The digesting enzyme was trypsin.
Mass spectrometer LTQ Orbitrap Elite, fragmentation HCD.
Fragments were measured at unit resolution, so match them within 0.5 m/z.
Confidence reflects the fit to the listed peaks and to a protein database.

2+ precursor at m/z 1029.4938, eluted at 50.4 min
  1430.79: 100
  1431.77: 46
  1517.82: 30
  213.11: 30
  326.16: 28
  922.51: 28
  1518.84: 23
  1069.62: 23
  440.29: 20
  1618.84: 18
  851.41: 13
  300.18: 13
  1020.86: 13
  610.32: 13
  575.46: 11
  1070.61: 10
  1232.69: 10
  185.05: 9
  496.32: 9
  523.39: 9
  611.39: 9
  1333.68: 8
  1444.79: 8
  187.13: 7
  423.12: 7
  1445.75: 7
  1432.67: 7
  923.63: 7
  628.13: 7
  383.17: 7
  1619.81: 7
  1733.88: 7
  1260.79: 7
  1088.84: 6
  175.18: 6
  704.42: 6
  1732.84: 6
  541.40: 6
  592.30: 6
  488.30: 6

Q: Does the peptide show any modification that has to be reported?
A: No, nothing to report.

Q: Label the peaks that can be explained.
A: 175.18: y1, 185.05: a2, 213.11: b2, 326.16: b3, 423.12: b4-NH3, 440.29: b4, 488.30: y4, 523.39: b5-H2O, 541.40: b5, 575.46: y5, 610.32: b6-H2O, 704.42: y6, 851.41: y7, 922.51: y8, 1020.86: prec-H2O²⁺, 1069.62: y9, 1070.61: y9 13C, 1232.69: y10, 1333.68: y11, 1430.79: y12, 1431.77: y12 13C, 1517.82: y13, 1518.84: y13 13C, 1618.84: y14, 1619.81: y14 13C, 1732.84: y15, 1733.88: y15 13C

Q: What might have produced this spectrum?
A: PDLNTSPTYFAFESAIER - 99%

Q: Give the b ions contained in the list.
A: b2, b3, b4 and b5.